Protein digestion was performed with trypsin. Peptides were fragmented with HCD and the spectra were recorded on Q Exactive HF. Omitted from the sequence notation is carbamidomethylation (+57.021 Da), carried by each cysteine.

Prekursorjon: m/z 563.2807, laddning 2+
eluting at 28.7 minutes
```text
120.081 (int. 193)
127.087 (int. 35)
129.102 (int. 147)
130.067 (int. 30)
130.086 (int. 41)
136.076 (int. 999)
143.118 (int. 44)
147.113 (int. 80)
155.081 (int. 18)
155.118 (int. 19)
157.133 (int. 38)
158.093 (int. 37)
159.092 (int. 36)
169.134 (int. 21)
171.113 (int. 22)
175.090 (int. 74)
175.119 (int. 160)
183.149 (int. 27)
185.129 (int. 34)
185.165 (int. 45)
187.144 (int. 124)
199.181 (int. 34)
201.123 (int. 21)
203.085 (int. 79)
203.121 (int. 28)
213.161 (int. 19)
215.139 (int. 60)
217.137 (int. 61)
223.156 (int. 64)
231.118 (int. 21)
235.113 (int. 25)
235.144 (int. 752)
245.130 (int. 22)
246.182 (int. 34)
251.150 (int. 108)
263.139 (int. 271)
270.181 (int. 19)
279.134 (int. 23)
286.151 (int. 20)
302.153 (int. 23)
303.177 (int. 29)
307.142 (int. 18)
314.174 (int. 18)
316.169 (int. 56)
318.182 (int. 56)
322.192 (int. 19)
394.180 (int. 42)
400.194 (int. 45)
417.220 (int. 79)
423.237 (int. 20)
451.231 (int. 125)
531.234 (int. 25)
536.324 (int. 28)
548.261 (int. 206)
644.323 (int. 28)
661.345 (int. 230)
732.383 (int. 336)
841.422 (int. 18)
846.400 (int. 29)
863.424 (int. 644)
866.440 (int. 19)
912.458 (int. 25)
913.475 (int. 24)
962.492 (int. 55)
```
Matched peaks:
175.119 → y1
303.177 → y3
417.220 → y4
548.261 → y5
661.345 → y6
732.383 → y7
863.424 → y8
962.492 → y9
263.139 → b2
394.180 → b3
158.093 → y1-NH3
286.151 → y3-NH3
400.194 → y4-NH3
531.234 → y5-NH3
644.323 → y6-NH3
846.400 → y8-NH3
245.130 → b2-H2O
235.144 → a2
157.133 → int(AL-CO)
175.090 → int(MA-CO)
185.129 → int(AL)
203.085 → int(MA)
203.121 → int(VM-CO)
231.118 → int(VM)
302.153 → int(VMA)
316.169 → int(MAL)
136.076 → immonium Y
Top hit: YVMALMNGAR - 99%
Elemental formula: C48H80N14O13S2; Matched intensity: 72%; Bond coverage: 8 of 9; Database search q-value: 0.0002; Order not fixed by the main ion series: G8-A9